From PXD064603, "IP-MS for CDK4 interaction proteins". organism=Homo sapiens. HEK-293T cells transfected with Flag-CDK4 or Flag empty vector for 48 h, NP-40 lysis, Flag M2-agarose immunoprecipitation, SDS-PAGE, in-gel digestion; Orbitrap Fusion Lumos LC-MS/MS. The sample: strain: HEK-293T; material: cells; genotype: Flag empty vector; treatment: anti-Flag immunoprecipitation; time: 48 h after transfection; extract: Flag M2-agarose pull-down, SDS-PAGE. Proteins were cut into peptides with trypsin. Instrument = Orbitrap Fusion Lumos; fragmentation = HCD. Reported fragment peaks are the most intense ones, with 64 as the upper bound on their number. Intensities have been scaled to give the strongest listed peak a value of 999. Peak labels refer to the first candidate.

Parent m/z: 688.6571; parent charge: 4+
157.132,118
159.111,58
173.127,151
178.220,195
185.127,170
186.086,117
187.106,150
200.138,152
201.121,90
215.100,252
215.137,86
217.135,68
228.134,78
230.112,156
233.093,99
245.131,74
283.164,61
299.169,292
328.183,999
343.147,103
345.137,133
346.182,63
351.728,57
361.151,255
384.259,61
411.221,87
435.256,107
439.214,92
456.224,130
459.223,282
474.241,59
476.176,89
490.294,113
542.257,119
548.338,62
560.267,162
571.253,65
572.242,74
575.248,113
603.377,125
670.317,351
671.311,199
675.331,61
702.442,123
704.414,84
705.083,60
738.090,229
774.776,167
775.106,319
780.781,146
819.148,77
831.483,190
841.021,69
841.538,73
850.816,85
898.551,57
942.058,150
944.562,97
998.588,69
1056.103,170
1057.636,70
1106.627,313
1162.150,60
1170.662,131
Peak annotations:
157.132 a2
185.127 b2
299.169 b3
345.137 internal-QTD
351.728 y6(2+)
490.294 y4
603.377 y5
702.442 y6
704.414 y19(3+)
738.090 y20(3+)
780.781 y21(3+)
831.483 y7
841.021 y15(2+)
898.551 y16(2+)
942.058 y17(2+)
944.562 y8
998.588 y18(2+)
1056.103 y19(2+)
1057.636 y9
1106.627 y20(2+)
1162.150 y21-17(2+)
1170.662 y21(2+)
Call: IANLQTDLSDGLRLIALLEVLSQKK
Confidence: confident
Modifications: none; Chemical formula: C122H215N33O38; Calculated mass: 2750.5906 Da; Precursor error: +3.2 ppm; Protein's organism: Homo sapiens